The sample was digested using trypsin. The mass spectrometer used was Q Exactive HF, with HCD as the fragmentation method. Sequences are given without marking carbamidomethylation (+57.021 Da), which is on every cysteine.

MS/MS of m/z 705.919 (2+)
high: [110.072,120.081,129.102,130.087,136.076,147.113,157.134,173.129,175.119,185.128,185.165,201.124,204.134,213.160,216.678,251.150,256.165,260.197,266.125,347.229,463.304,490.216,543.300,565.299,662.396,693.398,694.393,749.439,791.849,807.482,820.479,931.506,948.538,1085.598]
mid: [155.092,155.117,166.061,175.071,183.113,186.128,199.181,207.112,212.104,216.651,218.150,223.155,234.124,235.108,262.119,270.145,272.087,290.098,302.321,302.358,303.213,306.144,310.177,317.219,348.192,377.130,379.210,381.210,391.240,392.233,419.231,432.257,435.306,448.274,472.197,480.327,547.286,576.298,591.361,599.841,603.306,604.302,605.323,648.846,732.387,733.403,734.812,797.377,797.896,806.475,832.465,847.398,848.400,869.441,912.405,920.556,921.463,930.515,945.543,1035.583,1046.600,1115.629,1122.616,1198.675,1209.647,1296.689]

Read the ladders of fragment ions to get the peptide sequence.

The 2+ precursor at m/z 705.919 corresponds to a neutral mass of 1409.823 Da.

y series | from C-terminus | start H2O + H+ (19.018):
y1 147.113: +128.095 = K
y2 260.197: +113.084 = L/I
y3 347.229: +87.032 = S
y4 448.274: +101.045 = T
y 820.479: +372.205 = residues left unassigned
y 948.538: +128.059 = Q
y 1085.598: +137.060 = H
y 1198.675: +113.077 = L/I
From the last y ion to the whole peptide (MH+): 212.16 = tentatively L/I + V, order unknown

b series | from N-terminus | start H+ (1.007):
b2 213.160: +212.153 = tentatively L/I + V, order unknown
b4 463.304: +250.144 = tentatively H + L/I, order unknown
b5 591.361: +128.057 = Q
b6 662.396: +71.035 = A
b7 749.439: +87.043 = S

Between the cleavages of b 749.439 and y 448.274, by the precursor mass: 214.12 = tentatively L/I + T, order unknown

Result: [212.153]LHQAS[214.12]TSLK, incomplete where a mass is shown. Mass does not tell L from I, so L stands for either.

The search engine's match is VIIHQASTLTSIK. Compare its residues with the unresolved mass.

VI accounts for the 212.153 gap (calc. 212.152).
TL accounts for the 214.12 gap (calc. 214.132).
Its calculated mass is 1409.824 Da, and the precursor gives 1409.823.

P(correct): 0.99
Annotation: 110.072: imm H; 129.102: y1-18; 130.087: y1-17; 147.113: y1; 185.165: a2; 213.160: b2; 260.197: y2; 347.229: y3; 379.210: int(IHQ); 435.306: a4; 448.274: y4; 463.304: b4; 543.300: y10^2+; 591.361: b5; 599.841: y11^2+; 662.396: b6; 749.439: b7; 820.479: y8; 832.465: b8-18; 930.515: y9-18; 931.506: y9-17; 945.543: b9-18; 948.538: y9; 1046.600: b10-18; 1085.598: y10; 1198.675: y11
Likely interfering peptide: LAAYLINCACNDKGDEKR [z=3] - 175.119: y1; 185.128: b2; 256.165: b3; 303.213: y2; 419.231: b4; 432.257: y3; 547.286: y4; 604.302: y5